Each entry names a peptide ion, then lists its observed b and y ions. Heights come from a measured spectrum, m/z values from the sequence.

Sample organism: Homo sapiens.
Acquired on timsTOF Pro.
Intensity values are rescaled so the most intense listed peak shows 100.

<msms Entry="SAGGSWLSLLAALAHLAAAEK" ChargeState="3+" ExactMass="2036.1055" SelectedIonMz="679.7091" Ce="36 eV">
<mz>347.193 418.230 489.267 497.788 533.306 546.231 589.848 602.351 659.315 689.906 739.410 746.347 746.448 810.447 810.449 839.488 859.431 923.531 940.025 994.568 1065.605 1178.689 1291.773</mz>
<abundance>14 36 43 100 51 52 52 55 34 53 34 53 91 29 6 44 90 72 8 29 49 38 41</abundance>
<label>"y(3)" "y(4)" "y(5)" "y(10)(2+)" "y(11)(2+)" "b(6)" "y(12)(2+)" "y(6)" "b(7)" "y(14)(2+)" "y(7)" "b(8)" "y(15)(2+)" "y(8)" "b(17)(2+)" "y(16)(2+)" "b(9)" "y(9)" "y(19)(2+)" "y(10)" "y(11)" "y(12)" "y(13)"</label>
</msms>

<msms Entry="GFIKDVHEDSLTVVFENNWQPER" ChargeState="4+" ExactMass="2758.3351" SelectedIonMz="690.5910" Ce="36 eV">
<mz>401.214 463.740 521.254 529.273 561.303 564.770 621.312 660.372 671.836 715.352 721.370 797.430 829.395 844.438 943.438 1128.532 1219.549 1241.616 1318.617</mz>
<abundance>87 54 100 32 41 64 47 35 81 79 67 32 29 47 25 44 26 14 40</abundance>
<label>"y(3)" "b(8)(2+)" "b(9)(2+)" "y(4)" "b(5)" "b(10)(2+)" "b(11)(2+)" "b(6)" "b(12)(2+)" "y(5)" "b(13)(2+)" "b(7)" "y(6)" "b(15)(2+)" "y(7)" "b(10)" "y(9)" "b(11)" "y(10)"</label>
</msms>

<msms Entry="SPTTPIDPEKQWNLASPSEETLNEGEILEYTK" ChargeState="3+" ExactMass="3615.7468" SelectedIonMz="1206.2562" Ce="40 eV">
<mz>387.187 597.324 653.350 712.351 839.925 883.441 1066.542 1155.050 1212.084 1426.167</mz>
<abundance>79 52 24 47 74 52 77 54 52 100</abundance>
<label>"b(4)" "b(6)" "y(5)" "b(7)" "b(15)(2+)" "b(16)(2+)" "b(10)" "b(21)(2+)" "y(21)(2+)" "b(26)(2+)"</label>
</msms>

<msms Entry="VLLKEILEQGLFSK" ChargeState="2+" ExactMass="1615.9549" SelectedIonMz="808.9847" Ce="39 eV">
<mz>381.213 454.339 551.319 583.381 679.377 696.465 808.420 809.549 921.504 1034.588 1163.631</mz>
<abundance>67 65 100 47 98 69 83 52 69 91 55</abundance>
<label>"y(3)" "b(4)" "y(5)" "b(5)" "y(6)" "b(6)" "y(7)" "b(7)" "y(8)" "y(9)" "y(10)"</label>
</msms>

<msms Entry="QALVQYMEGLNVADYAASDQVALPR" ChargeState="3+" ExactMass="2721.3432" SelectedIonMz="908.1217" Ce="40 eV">
<mz>272.172 313.187 385.256 412.255 456.293 478.762 514.280 540.314 555.361 595.812 683.420 703.377 798.447 834.418 885.479 956.516 963.460 1020.482 1027.553 1133.566 1190.616 1247.609 1305.643 1376.680 1475.749 1532.741</mz>
<abundance>49 43 51 54 57 79 64 100 31 7 37 5 37 40 67 58 54 30 32 32 31 52 34 37 29 41</abundance>
<label>"y(2)" "b(3)" "y(3)" "b(4)" "y(4)" "y(9)(2+)" "y(10)(2+)" "b(5)" "y(5)" "y(11)(2+)" "y(6)" "b(6)" "y(7)" "b(7)" "y(8)" "y(9)" "b(8)" "b(9)" "y(10)" "b(10)" "y(11)" "b(11)" "y(12)" "y(13)" "y(14)" "b(14)"</label>
</msms>

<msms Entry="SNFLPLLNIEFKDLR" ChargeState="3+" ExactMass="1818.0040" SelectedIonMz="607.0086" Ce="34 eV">
<mz>288.203 349.151 462.235 531.325 574.327 630.869 678.393 679.396 807.436 920.520 1034.563 1147.647</mz>
<abundance>100 59 55 76 79 40 51 46 61 35 64 62</abundance>
<label>"y(2)" "b(3)" "b(4)" "y(4)" "y(9)(2+)" "y(10)(2+)" "y(5)" "y(11)(2+)" "y(6)" "y(7)" "y(8)" "y(9)"</label>
</msms>

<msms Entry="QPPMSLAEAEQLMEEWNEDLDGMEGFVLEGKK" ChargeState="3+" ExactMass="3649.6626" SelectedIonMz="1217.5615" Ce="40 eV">
<mz>454.212 461.272 541.244 574.356 654.328 655.326 673.424 711.869 725.365 854.408 877.514 890.925 983.964 1006.557 1048.486 1113.007 1178.527 1194.619 1235.069 1299.099 1363.620 1463.660 1499.178 1537.757 1555.720 1599.236</mz>
<abundance>21 6 48 27 53 64 68 45 39 33 68 100 66 18 41 54 38 59 67 43 57 43 50 6 6 56</abundance>
<label>"b(4)" "y(4)" "b(5)" "y(5)" "b(6)" "y(12)(2+)" "y(6)" "y(13)(2+)" "b(7)" "b(8)" "y(8)" "y(16)(2+)" "y(17)(2+)" "y(9)" "y(18)(2+)" "y(19)(2+)" "y(20)(2+)" "y(11)" "y(21)(2+)" "y(22)(2+)" "y(23)(2+)" "y(25)(2+)" "y(26)(2+)" "y(14)" "y(27)(2+)" "y(28)(2+)"</label>
</msms>

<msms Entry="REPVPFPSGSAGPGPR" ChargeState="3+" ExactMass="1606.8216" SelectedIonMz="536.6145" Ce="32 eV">
<mz>286.151 441.725 482.272 483.267 641.337 698.358 726.393 785.390 882.443 1029.511</mz>
<abundance>54 59 100 82 23 52 12 59 40 42</abundance>
<label>"b(2)" "y(10)(2+)" "b(4)" "y(5)" "y(7)" "y(8)" "b(6)" "y(9)" "y(10)" "y(11)"</label>
</msms>

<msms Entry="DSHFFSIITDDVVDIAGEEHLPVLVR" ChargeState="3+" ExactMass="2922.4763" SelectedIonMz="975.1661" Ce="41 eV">
<mz>340.125 546.314 583.393 634.262 689.320 721.294 833.536 947.462 989.018 1045.560 1045.981 1048.510 1091.621 1114.511 1148.642 1171.053 1219.152 1269.113</mz>
<abundance>58 69 45 72 52 52 42 27 73 44 100 44 50 73 22 52 57 54</abundance>
<label>"b(3)" "y(9)(2+)" "y(5)" "b(5)" "b(12)(2+)" "b(6)" "y(7)" "b(8)" "y(18)(2+)" "y(19)(2+)" "b(19)(2+)" "b(9)" "y(9)" "b(20)(2+)" "y(10)" "b(21)(2+)" "y(22)(2+)" "b(23)(2+)"</label>
</msms>

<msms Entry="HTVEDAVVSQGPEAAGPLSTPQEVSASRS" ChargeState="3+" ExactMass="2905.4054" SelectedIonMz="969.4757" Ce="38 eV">
<mz>507.252 562.273 606.321 653.289 708.360 710.839 746.357 752.357 774.868 851.426 879.936 938.458 960.474 973.976 1028.501 1061.522 1066.516 1078.035 1148.554 1358.691 1548.729</mz>
<abundance>29 25 16 64 72 100 69 14 72 53 69 41 66 87 49 42 44 15 35 17 32</abundance>
<label>"y(5)" "b(11)(2+)" "y(6)" "b(6)" "y(14)(2+)" "b(14)(2+)" "b(15)(2+)" "b(7)" "b(16)(2+)" "b(8)" "b(18)(2+)" "b(9)" "y(9)" "b(20)(2+)" "y(21)(2+)" "y(10)" "b(10)" "y(22)(2+)" "y(11)" "y(13)" "b(16)"</label>
</msms>

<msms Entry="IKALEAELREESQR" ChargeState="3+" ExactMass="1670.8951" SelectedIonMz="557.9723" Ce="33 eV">
<mz>313.223 390.210 519.252 623.805 648.295 680.347 715.865 779.913</mz>
<abundance>33 71 23 39 57 100 38 46</abundance>
<label>"b(3)" "y(3)" "y(4)" "y(10)(2+)" "y(5)" "y(11)(2+)" "y(12)(2+)" "y(13)(2+)"</label>
</msms>

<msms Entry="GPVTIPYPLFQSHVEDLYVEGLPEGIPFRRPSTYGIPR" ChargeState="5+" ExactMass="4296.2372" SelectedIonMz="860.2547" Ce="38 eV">
<mz>254.150 355.198 468.282 728.398 1007.055 1071.576 1548.292 1559.880</mz>
<abundance>99 88 54 100 36 69 9 9</abundance>
<label>"b(3)" "b(4)" "b(5)" "b(7)" "y(18)(2+)" "y(19)(2+)" "b(28)(2+)" "y(13)"</label>
</msms>

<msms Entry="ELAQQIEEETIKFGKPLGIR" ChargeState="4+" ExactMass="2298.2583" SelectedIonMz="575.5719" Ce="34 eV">
<mz>555.361 570.288 679.911 683.456 740.478 744.433 808.954 887.546 1015.641</mz>
<abundance>67 44 100 65 95 59 8 37 8</abundance>
<label>"y(5)" "b(5)" "y(12)(2+)" "y(6)" "y(7)" "y(13)(2+)" "y(14)(2+)" "y(8)" "y(9)"</label>
</msms>

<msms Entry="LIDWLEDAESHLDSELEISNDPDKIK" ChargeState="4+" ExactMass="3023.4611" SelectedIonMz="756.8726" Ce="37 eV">
<mz>342.202 388.292 415.224 503.319 515.282 528.282 600.372 715.398 812.878 829.441 858.439 916.473 970.484 998.463 1029.557 1128.037 1158.600 1192.559 1249.101</mz>
<abundance>66 63 64 54 59 100 39 43 41 58 7 56 52 49 58 74 37 60 77</abundance>
<label>"b(3)" "y(3)" "y(7)(2+)" "y(4)" "y(9)(2+)" "b(4)" "y(5)" "y(6)" "b(14)(2+)" "y(7)" "y(15)(2+)" "y(8)" "y(17)(2+)" "b(17)(2+)" "y(9)" "y(20)(2+)" "y(10)" "y(21)(2+)" "y(22)(2+)"</label>
</msms>